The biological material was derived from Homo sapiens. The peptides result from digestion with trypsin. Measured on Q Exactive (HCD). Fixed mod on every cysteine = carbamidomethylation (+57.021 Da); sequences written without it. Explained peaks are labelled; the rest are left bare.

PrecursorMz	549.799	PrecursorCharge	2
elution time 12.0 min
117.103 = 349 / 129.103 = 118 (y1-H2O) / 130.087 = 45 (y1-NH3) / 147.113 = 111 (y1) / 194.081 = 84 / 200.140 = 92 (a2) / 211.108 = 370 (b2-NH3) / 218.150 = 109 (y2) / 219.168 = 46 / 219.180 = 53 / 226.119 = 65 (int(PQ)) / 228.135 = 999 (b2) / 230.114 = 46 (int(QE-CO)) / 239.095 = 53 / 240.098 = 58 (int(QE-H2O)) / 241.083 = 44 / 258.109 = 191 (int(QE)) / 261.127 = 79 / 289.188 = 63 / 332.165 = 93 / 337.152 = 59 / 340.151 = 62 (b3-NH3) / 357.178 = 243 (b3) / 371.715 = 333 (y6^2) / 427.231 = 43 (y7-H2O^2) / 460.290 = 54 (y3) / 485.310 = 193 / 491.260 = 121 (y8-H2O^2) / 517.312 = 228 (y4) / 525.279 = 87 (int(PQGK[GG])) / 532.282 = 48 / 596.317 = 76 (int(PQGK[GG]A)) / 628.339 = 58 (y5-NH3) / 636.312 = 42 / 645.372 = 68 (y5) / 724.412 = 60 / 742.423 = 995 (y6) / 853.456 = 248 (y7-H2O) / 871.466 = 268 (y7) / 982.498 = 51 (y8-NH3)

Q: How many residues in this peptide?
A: 9 residues in total.

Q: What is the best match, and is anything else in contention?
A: VQEPQGK[GG]AK - 99%

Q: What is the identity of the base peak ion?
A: The identity of the m/z 228.135 peak is b2: the first 2 residues (VQ), charge 1+.